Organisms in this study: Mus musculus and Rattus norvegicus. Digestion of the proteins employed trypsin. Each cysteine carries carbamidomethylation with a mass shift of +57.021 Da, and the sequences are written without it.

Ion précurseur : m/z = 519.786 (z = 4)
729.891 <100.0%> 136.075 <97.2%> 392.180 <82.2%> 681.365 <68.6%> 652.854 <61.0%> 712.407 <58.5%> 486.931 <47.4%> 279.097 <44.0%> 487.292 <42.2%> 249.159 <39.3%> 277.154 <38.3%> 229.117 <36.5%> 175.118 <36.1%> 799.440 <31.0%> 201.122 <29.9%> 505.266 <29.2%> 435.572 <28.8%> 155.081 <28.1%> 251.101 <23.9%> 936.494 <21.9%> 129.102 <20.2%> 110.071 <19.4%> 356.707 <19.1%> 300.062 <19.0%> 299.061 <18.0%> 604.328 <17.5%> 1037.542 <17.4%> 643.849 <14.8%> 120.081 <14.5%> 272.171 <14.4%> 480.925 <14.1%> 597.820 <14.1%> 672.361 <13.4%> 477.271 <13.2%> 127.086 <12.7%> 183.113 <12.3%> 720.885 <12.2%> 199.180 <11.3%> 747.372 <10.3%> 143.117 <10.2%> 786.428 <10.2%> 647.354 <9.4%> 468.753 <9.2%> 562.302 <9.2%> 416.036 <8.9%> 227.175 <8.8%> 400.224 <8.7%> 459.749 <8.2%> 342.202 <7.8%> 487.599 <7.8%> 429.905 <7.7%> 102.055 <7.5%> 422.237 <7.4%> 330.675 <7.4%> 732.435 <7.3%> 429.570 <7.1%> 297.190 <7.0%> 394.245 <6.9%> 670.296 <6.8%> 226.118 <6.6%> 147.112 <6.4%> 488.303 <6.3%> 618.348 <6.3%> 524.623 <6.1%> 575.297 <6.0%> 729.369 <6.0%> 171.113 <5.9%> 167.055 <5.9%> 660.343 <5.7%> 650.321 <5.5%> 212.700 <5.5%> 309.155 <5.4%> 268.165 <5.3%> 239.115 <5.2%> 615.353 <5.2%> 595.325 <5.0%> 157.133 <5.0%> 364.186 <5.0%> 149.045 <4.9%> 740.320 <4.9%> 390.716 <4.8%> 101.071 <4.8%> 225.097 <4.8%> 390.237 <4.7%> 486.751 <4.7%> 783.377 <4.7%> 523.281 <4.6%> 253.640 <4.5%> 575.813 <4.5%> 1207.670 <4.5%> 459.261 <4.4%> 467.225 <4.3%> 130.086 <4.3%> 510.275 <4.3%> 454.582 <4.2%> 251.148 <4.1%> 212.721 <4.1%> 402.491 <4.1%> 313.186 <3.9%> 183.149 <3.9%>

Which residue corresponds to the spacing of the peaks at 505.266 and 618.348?
Between the peaks lies a gap of 113.082, matching leucine or isoleucine (L/I), for which the residue mass is 113.084.

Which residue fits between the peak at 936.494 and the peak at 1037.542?
Subtraction gives 101.048, which matches the residue mass of threonine (T) (101.048).

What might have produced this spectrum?
IDYLLPGPGLTHSPQPSKR
Assignment confidence: 0.99

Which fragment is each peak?
y14^2 = 729.891, imm(Y) = 136.075, b3 = 392.180, y13^2 = 681.365, y12^2 = 652.854, y6 = 712.407, y14^3 = 486.931, internal DY = 279.097, y4 = 487.292, internal YL-28 = 249.159, internal YL = 277.154, b2 = 229.117, y1 = 175.118, y7 = 799.440, a2 = 201.122, b4 = 505.266, y12^3 = 435.572, internal PG = 155.081, internal DY-28 = 251.101, y8 = 936.494, imm(H) = 110.071, y6^2 = 356.707, y11^2 = 604.328, y9 = 1037.542, y12-18^2 = 643.849, y13-18^2 = 672.361, a4 = 477.271, internal PG-28 = 127.086, y14-18^2 = 720.885, internal LL-28 = 199.180, internal GL-28 = 143.117, y15^2 = 786.428, y8^2 = 468.753, internal LL = 227.175, y7^2 = 400.224, y8-18^2 = 459.749, internal PGPGL = 422.237, internal PQ = 226.118, y4 iso1 = 488.303, b5 = 618.348, y15^3 = 524.623, internal GL = 171.113, internal PGPG = 309.155, internal LPG = 268.165, internal TH = 239.115, y5 = 615.353, y11-18^2 = 595.325, a3 = 364.186, imm(Q) = 101.071, internal HS = 225.097, internal YLL = 390.237, internal PGPGLT = 523.281, y10^2 = 575.813, y9-18^2 = 510.275, y13^3 = 454.582, internal PSK = 313.186

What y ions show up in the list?
y1, y4, y5, y6, y7, y8, y9, y10, y11, y12, y13, y14 and y15.

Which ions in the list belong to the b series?
b2, b3, b4 and b5.

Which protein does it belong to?
Disks large homolog 5 (Dlg5, E9Q9R9, Mus musculus), residues 988 to 1006.